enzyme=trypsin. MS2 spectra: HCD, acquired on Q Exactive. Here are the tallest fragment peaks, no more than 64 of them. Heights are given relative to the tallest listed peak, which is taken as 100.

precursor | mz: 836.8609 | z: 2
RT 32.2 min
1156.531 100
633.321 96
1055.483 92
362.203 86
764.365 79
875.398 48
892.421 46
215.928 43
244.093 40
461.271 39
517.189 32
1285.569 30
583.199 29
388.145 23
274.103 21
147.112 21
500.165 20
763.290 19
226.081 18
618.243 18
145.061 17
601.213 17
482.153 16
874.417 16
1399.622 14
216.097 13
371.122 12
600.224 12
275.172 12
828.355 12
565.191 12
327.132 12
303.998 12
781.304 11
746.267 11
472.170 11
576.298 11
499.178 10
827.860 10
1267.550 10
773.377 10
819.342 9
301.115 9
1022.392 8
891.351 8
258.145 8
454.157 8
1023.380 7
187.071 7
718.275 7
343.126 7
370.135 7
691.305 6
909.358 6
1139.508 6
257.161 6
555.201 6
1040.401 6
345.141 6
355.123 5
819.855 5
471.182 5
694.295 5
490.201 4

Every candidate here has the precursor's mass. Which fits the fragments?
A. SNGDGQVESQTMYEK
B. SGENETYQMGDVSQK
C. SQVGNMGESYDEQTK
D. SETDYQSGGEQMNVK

B
Per candidate, the matched b and y ions number 1 for A, 20 for B, 2 for C and 1 for D.

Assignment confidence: very strong, 99%
Identified fragments:
145.061	b2+
147.112	y1+
187.071	internal GE
216.097	internal SQ
226.081	internal EN-H2O
244.093	internal EN
257.161	y2-H2O+
258.145	y2-NH3+
274.103	b3+
275.172	y2+
301.115	internal GEN
327.132	internal NET-H2O
345.141	internal NET
362.203	y3+
370.135	b4-H2O+
371.122	b4-NH3+
388.145	b4+
461.271	y4+
499.178	b5-H2O+
500.165	b5-NH3+
517.189	b5+
576.298	y5+
600.224	b6-H2O+
601.213	b6-NH3+
618.243	b6+
633.321	y6+
691.305	y12-H2O++
763.290	b7-H2O+
764.365	y7+
781.304	b7+
827.860	precursor-H2O++
828.355	precursor-NH3++
874.417	y8-H2O+
875.398	y8-NH3+
891.351	b8-H2O+
892.421	y8+
909.358	b8+
1022.392	b9-H2O+
1023.380	b9-NH3+
1040.401	b9+
1055.483	y9+
1139.508	y10-NH3+
1156.531	y10+
1267.550	y11-H2O+
1285.569	y11+
1399.622	y12+